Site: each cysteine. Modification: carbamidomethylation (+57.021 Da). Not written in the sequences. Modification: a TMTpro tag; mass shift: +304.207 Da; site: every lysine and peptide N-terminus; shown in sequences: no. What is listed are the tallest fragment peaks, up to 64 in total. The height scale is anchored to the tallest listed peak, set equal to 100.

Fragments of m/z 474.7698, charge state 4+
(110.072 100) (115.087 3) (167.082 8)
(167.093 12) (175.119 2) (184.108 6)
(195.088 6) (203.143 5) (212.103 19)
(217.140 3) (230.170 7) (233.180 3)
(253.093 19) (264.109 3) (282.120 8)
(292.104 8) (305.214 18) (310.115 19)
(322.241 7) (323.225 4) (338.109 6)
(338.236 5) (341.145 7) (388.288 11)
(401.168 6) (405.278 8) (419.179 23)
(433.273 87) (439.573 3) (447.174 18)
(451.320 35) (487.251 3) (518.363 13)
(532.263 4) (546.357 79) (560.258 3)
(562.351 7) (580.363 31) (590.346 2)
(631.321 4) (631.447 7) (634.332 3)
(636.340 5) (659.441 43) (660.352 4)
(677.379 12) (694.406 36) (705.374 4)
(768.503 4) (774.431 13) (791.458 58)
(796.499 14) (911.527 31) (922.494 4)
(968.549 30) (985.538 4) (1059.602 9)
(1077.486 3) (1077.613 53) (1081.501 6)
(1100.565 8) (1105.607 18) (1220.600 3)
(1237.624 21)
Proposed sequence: QLIHN(deam)GHPNEK - very strong
Modified residues: deamidation on N5
Monoisotopic mass: 1895.0510 Da
Precursor error: -0.5 ppm
Explained intensity: 83%
Organism: Python bivittatus
Residues the ladder does not order: none
Peak labels: 451.320 (y1), 580.363 (y2), 694.406 (y3), 791.458 (y4), 985.538 (y6), 1100.565 (y7), 1237.624 (y8), 433.273 (b1), 546.357 (b2), 659.441 (b3), 796.499 (b4), 911.527 (b5), 968.549 (b6), 1105.607 (b7), 439.573 (b9 3+), 562.351 (y2-H2O), 677.379 (y3-NH3), 774.431 (y4-NH3), 1220.600 (y8-NH3), 405.278 (a1), 518.363 (a2), 631.447 (a3), 768.503 (a4), 1077.613 (a7), 167.093 (internal-GH-CO), 184.108 (internal-PN-CO), 195.088 (internal-GH), 212.103 (internal-PN), 253.093 (internal-HN(deam)), 310.115 (internal-HN(deam)G), 341.145 (internal-PNE), 447.174 (internal-HN(deam)GH), 110.072 (imm H), 305.214 (tag ion)

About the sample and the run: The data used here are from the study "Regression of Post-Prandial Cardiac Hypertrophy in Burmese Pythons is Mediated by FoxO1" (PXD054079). The sample was obtained from Python bivittatus. Sample conditions: material: heart ventricle tissue; mixed: pooled feeding timepoints (TMT multiplex). Enzymatic digestion was performed using trypsin. The instrument was Q Exactive HF-X. Peaks come from MaxQuant's processed lists, in which most multiply charged fragments are given as 1+.